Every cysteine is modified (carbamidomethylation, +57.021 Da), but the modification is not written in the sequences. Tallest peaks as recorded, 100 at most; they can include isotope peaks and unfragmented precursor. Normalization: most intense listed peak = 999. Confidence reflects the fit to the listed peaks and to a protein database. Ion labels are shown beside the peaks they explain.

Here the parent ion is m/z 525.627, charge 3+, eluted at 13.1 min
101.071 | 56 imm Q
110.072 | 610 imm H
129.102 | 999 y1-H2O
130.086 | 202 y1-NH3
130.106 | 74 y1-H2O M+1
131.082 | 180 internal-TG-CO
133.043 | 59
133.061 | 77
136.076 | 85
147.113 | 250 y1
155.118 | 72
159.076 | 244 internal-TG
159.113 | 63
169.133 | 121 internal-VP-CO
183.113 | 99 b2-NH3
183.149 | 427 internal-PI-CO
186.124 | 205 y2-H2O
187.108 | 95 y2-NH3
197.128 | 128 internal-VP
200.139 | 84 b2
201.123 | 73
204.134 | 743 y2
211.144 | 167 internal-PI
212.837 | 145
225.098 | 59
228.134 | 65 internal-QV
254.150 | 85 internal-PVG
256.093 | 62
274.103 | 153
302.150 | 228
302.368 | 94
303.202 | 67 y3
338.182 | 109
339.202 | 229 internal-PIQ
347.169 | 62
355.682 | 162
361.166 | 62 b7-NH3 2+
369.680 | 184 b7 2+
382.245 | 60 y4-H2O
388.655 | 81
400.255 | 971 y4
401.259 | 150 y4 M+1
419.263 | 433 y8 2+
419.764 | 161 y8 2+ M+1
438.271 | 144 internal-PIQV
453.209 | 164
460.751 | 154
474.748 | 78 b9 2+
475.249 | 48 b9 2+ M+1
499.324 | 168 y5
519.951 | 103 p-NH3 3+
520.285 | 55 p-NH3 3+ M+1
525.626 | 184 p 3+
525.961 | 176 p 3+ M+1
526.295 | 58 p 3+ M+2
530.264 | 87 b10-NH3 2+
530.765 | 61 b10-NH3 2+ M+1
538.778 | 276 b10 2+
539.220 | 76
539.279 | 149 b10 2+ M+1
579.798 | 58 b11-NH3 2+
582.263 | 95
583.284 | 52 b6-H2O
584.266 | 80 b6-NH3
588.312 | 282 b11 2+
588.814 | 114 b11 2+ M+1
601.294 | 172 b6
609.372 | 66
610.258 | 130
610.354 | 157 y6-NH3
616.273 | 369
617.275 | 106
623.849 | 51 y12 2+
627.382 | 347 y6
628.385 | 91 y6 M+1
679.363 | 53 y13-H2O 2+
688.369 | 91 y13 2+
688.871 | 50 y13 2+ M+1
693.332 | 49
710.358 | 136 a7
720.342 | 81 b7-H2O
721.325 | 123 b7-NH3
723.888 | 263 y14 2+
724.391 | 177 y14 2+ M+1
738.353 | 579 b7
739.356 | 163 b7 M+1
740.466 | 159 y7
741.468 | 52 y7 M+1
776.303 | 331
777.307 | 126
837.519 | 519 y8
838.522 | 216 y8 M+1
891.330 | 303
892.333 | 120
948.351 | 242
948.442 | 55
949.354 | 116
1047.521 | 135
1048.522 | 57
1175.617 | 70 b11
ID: KAENTGHPIQVPVGK - 99%
Monoisotopic mass: 1573.8576 Da
Bonds covered: 12 of 14
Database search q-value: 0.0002
Observed mass: 1573.859 Da
Specificity: one end was not made by the enzyme

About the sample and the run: Organism: Legionella pneumophila. The enzyme used for digestion was trypsin. Mass spectrometer Q Exactive, fragmentation HCD.